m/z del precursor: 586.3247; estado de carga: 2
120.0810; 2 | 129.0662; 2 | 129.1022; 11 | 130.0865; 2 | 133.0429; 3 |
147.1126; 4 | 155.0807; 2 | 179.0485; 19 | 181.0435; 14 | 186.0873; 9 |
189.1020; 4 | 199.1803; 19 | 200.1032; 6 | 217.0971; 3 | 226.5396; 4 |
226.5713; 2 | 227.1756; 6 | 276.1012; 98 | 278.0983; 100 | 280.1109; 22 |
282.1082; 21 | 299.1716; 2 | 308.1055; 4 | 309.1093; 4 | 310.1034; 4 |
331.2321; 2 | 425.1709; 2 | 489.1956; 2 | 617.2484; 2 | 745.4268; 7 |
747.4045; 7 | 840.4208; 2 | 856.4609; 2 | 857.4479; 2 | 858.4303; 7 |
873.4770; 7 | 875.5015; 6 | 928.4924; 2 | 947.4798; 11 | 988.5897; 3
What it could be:
#1 GAAVQGATVELR	likely
Annotation: 745.4268 [y7] | 873.4770 [y8] | 129.0662 [b2] | 200.1032 [b3] | 299.1716 [b4] | 856.4609 [y8-17]

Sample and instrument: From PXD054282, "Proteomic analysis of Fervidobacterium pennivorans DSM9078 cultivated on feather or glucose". Material from Fervidobacterium pennivorans DSM 9078 was analysed. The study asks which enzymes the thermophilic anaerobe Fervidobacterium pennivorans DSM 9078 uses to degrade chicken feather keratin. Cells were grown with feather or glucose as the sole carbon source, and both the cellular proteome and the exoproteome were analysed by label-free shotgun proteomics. Recorded for this sample: strain: DSM 9078; genome: CP003260. The proteins were cleaved with trypsin. MS instrument: Orbitrap Exploris 480.